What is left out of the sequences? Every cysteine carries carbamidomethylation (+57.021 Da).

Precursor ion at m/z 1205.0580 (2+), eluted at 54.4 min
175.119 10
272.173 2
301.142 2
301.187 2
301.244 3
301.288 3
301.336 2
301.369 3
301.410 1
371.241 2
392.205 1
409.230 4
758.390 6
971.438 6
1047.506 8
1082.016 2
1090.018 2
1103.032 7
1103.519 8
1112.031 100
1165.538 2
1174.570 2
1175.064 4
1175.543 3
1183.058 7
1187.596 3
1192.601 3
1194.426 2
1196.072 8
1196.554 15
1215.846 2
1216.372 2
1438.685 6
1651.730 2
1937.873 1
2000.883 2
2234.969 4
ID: ADEREQLEGYLSMEFTTPHR, probability 0.90
Modifications: none; Molecular formula: C103H157N29O36S; Precursor error: -2.2 ppm; Backbone bonds with an ion: 7 of 19; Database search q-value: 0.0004; Protein's organism: Psylliodes chrysocephalus; Residues the ladder does not order: A1-D2, E5-E8, G9-E14, F15-T17, P18-H19
Peak identities:
  175.119 y1
  392.205 y3-NH3
  409.230 y3
  758.390 y6
  971.438 b8
  1047.506 y17(2+)
  1103.032 y18-H2O(2+)
  1103.519 y18-NH3(2+)
  1112.031 y18(2+)
  1196.072 p-H2O(2+)
  1196.554 p-NH3(2+)
  1438.685 y12
  1651.730 b14
  1937.873 y16
  2000.883 b17
  2234.969 b19

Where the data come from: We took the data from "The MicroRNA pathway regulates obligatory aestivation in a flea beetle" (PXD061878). Species: Psylliodes chrysocephalus. Sample conditions: material: whole body, adult females (pool of 4). The proteins were cleaved with trypsin. The mass spectrometer used was Q Exactive, with HCD as the fragmentation method.